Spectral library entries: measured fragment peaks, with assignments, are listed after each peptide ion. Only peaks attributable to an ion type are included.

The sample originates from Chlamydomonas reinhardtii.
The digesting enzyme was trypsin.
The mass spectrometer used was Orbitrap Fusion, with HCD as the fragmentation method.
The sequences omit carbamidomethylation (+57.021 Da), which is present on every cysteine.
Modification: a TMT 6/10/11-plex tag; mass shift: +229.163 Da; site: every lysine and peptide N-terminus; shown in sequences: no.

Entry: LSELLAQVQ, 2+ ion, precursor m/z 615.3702
101.071 10 imm. Q
147.077 45 y1
200.103 13 internal AQ
228.136 3 y2-H2O
229.117 4 y2-NH3
230.171 34 cleaved tag
246.145 33 y2
313.188 3 internal LAQ
315.260 7 a1
343.254 22 b1
356.191 4 y3-H2O
559.329 30 b3
644.421 4 a4
672.415 93 b4
785.498 100 b5
856.536 71 b6
956.599 9 a7
984.592 71 b7
1083.666 6 b8
Estimated probability: 0.99

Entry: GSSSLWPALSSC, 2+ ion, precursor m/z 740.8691
133.043 6 imm. C(cam)
159.091 17 imm. W
179.049 40 y1
230.170 43 cleaved tag
266.081 30 y2
282.181 6 internal PAL
353.112 9 y3
369.215 6 internal PALS
548.290 18 b4
634.282 18 y6
661.373 86 b5
819.457 22 a6
847.451 100 b6
1015.549 27 b8
1128.619 15 b9
Estimated probability: 0.99

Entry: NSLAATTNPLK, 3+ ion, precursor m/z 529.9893
230.171 38 cleaved tag
293.710 31 y3++
376.276 68 y1
431.247 7 b2
489.361 42 y2
544.330 21 b3
586.414 100 y3
614.359 5 y10-NH3++
615.367 55 b4
686.406 45 b5
700.461 17 y4
769.441 14 b6-H2O
787.454 22 b6
870.498 12 b7-H2O
888.500 10 b7
984.541 9 b8-H2O
1002.544 12 b8
Estimated probability: 0.99

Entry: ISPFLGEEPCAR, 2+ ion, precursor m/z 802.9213
112.087 2 imm. R-NH3
120.081 3 imm. F
158.092 3 y1-NH3
175.119 21 y1
185.092 2 internal SP
187.072 2 internal GE
217.135 3 internal PF-CO
229.131 2 y2-NH3
230.098 5 internal PC-CO
230.171 80 cleaved tag
232.076 1 internal CA
245.129 3 internal PF
246.157 6 y2
258.091 11 internal PC
315.260 53 a1
316.114 2 internal GEE
329.128 6 internal PCA
332.162 5 internal SPF
343.255 84 b1
358.211 2 internal PFL
389.162 5 y3-NH3
402.292 11 a2
412.280 4 b2-H2O
429.201 1 internal LGEE
430.287 79 b2
445.244 2 internal SPFL
486.214 37 y4-NH3
503.241 100 y4
527.346 2 b3
544.277 2 internal PFLGE
588.284 3 y10++
614.271 3 y5-H2O
615.256 3 y5-NH3
632.285 33 y5
646.415 8 a4
674.411 22 b4
759.502 9 a5
761.328 5 y6
787.497 24 b5
793.917 13 p-H2O++
818.349 32 y7
844.517 12 b6
931.434 15 y8
945.564 6 a7
973.560 27 b7
1074.607 10 a8
1078.502 8 y9
1102.603 45 b8
1158.537 2 y10-NH3
1175.556 48 y10
1244.588 2 y11-H2O
1262.588 18 y11
Estimated probability: 0.99